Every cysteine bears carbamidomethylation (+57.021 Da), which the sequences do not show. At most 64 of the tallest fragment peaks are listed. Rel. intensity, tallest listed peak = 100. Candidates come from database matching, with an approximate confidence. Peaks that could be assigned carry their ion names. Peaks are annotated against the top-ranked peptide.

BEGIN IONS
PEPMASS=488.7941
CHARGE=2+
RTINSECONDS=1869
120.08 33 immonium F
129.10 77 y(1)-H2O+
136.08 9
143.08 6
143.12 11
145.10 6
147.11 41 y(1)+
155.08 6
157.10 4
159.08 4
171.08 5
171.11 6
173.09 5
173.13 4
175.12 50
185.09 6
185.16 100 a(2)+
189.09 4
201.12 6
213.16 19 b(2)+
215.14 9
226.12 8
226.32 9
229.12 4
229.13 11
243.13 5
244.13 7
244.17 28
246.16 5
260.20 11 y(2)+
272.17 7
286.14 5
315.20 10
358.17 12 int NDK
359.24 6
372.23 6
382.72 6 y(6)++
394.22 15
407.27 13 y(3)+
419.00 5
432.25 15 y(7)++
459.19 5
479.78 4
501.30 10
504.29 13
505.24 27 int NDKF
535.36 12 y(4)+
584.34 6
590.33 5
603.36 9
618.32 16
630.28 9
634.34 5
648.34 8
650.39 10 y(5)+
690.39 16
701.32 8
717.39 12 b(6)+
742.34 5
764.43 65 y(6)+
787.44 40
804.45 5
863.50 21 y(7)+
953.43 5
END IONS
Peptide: LVNDKFIK, 99%
Modifications: none; Elemental formula: C46H77N11O12; Matched intensity: 52%; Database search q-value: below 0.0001; Precursor neutral mass: 975.574 Da

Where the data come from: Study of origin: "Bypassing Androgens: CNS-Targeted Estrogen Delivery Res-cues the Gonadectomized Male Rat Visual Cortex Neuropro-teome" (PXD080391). The sample under study is from Rattus norvegicus. Conditions of this sample: strain: Brown Norway; material: visual cortex; treatment: orchiectomy. The proteins underwent trypsin digestion. The spectra were recorded on Orbitrap Exploris 480.